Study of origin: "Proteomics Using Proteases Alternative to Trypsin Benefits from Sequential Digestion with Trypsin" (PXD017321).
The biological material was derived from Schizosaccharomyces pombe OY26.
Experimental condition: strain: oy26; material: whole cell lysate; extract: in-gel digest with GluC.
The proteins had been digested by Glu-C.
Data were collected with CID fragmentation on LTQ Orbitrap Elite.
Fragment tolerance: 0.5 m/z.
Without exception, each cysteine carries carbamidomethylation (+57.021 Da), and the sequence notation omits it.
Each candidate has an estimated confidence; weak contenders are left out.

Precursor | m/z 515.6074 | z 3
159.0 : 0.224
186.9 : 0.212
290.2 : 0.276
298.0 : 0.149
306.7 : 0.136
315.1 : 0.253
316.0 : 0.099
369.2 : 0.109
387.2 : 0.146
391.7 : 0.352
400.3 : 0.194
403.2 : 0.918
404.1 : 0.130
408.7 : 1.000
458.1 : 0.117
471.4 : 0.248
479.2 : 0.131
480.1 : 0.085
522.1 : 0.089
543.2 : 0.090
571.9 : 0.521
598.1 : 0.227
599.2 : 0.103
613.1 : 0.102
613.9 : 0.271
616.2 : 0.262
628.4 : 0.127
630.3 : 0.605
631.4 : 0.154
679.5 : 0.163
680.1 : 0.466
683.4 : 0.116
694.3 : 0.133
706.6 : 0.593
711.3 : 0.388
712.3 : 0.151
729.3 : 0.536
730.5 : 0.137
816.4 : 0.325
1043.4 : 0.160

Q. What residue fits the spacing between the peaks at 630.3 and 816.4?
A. The separation is 186.1, consistent with tryptophan (W) at residue mass 186.1.

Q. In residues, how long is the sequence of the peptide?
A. It has 13 residues.

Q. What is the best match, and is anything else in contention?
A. SVSNDLIWQVIRD
Confidence: 99%

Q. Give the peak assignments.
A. 159.0: imm W, 186.9: b_2+, 290.2: y_2+, 403.2: y_3+, 404.1: y_3+ isotope, 408.7: y_6++, 458.1: b_8++, 522.1: b_9++ or y_8++, 571.9: b_10++, 616.2: b_6+, 628.4: b_11++, 630.3: y_5+, 631.4: y_5+ isotope, 680.1: y_11++, 706.6: b_12++, 711.3: b_7-H2O+, 712.3: b_7-H2O+ isotope, 729.3: b_7+ or y_12++, 816.4: y_6+, 1043.4: b_9+

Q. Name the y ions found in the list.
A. y2, y3, y5, y6 and y11.